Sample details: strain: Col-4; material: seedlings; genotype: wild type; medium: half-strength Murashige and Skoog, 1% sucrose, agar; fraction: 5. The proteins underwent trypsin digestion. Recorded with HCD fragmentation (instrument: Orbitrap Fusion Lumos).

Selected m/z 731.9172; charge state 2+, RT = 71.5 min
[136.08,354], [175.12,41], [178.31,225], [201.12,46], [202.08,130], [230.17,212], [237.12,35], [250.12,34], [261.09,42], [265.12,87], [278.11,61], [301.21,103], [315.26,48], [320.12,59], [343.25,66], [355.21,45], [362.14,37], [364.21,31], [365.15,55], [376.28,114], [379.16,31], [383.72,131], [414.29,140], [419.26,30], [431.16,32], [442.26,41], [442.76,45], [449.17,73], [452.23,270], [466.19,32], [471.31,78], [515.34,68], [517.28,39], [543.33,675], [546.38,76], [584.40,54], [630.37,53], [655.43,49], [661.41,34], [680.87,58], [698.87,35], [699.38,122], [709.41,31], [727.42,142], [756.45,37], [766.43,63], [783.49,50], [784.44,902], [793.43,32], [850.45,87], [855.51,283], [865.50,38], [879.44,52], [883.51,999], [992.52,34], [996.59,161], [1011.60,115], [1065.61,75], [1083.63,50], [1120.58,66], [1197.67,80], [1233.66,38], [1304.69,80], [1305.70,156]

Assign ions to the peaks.
175.12	y1 +R
452.23	y4 +GYG
879.44	y8
992.52	y9 +I
1120.58	y10 +Q
343.25	b1 +[TMT6plex]-L
471.31	b2 +Q
584.40	b3 +I
655.43	b4 +A
783.49	b5 +Q
1011.60	b7 +ID
315.26	a1
136.08	immonium Y
230.17	intact tag

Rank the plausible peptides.
[TMT6plex]-LQIAQIDGYGR (99%)

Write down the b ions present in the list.
b1, b2, b3, b4, b5 and b7.

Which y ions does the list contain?
y1, y4, y8, y9 and y10.